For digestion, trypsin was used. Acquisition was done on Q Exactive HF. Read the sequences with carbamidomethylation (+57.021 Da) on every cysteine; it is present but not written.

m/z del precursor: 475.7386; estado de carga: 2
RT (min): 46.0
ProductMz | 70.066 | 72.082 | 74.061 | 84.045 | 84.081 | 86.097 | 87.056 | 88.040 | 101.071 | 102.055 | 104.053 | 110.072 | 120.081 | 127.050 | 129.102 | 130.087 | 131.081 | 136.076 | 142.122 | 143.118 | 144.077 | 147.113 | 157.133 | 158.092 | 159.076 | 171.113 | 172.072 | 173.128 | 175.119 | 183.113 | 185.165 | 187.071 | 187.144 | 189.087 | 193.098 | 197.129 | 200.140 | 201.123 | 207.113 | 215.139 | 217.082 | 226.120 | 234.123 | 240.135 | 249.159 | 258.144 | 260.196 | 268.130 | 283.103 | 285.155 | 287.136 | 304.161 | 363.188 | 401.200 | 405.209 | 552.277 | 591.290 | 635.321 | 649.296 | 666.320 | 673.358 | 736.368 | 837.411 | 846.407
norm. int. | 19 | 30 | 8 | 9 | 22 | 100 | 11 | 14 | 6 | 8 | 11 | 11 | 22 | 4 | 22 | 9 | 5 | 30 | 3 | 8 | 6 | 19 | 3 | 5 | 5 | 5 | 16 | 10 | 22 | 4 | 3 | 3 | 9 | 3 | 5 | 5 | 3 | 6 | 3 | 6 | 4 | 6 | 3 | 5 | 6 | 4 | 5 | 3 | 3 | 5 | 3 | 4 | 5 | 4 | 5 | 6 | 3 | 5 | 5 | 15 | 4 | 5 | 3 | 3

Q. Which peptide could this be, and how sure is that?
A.
  NGLNFTER (confidence 99%)

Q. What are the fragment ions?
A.
74.061 imm. T
84.045 imm. E-H2O
86.097 imm. L/I
87.056 a1
102.055 imm. E
120.081 imm. F
144.077 a2
158.092 y1-NH3
172.072 b2
175.119 y1
268.130 b3-NH3
285.155 b3
287.136 y2-NH3
304.161 y2
405.209 y3
552.277 y4
649.296 y5-NH3
666.320 y5

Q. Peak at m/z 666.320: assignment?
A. m/z 666.320 is due to y5, that is, the last 5 residues (NFTER), charge 1+.

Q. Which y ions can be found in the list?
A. y1, y2, y3, y4 and y5.

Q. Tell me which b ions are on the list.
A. b2 and b3.

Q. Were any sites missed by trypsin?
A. No site was missed.